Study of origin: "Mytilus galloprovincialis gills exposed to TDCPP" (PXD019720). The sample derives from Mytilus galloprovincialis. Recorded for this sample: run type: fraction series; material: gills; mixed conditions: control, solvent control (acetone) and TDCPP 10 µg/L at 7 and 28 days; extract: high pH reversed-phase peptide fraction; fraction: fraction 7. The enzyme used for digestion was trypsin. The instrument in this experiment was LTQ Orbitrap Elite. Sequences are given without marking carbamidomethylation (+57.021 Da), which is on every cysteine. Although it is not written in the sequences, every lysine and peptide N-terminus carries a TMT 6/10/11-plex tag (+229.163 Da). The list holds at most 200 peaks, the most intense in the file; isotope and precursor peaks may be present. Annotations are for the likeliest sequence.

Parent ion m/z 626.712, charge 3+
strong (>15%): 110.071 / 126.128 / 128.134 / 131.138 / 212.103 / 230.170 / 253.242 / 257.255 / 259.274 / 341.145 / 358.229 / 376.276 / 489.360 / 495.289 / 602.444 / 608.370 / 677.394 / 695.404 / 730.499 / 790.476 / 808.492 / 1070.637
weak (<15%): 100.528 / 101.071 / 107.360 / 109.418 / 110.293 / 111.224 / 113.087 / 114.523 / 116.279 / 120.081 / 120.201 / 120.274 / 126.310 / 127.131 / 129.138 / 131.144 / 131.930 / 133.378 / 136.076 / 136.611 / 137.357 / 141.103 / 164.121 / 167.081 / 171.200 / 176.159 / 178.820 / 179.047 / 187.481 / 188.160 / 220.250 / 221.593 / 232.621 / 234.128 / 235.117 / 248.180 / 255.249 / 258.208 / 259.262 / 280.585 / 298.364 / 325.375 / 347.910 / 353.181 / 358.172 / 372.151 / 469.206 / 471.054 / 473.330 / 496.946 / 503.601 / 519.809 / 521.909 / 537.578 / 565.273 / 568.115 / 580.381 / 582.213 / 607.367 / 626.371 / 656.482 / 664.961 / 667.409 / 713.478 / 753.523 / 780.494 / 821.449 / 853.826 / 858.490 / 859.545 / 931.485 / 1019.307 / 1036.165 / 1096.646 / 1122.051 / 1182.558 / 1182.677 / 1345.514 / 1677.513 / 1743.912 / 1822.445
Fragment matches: 376.276 y1 | 489.360 y2 | 602.444 y3 | 730.499 y4 | 859.545 y5 | 1070.637 y7 | 358.229 b1 | 495.289 b2 | 608.370 b3 | 695.404 b4 | 808.492 b5 | 713.478 y4-NH3 | 677.394 b4-H2O | 790.476 b5-H2O | 580.381 a3 | 667.409 a4 | 780.494 a5 | 212.103 internal-PN | 341.145 internal-PNE | 372.151 internal-NEQ | 469.206 internal-PNEQ | 101.071 Q immonium | 110.071 H immonium | 230.170 whole tag | 126.128 reporter ion | 127.131 reporter ion | 128.134 reporter ion | 129.138 reporter ion | 131.138 reporter ion | 131.144 reporter ion
Potential peptides:
  QHLSIPNEQIIK [0.99]
Modifications: only the fixed ones
Intensity explained: 58%
Bonds covered: 10 of 11
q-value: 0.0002
Source protein: Putative C1q domain containing protein MgC1q17 (MgC1q17, F0V454)
Precursor neutral mass: 1877.114 Da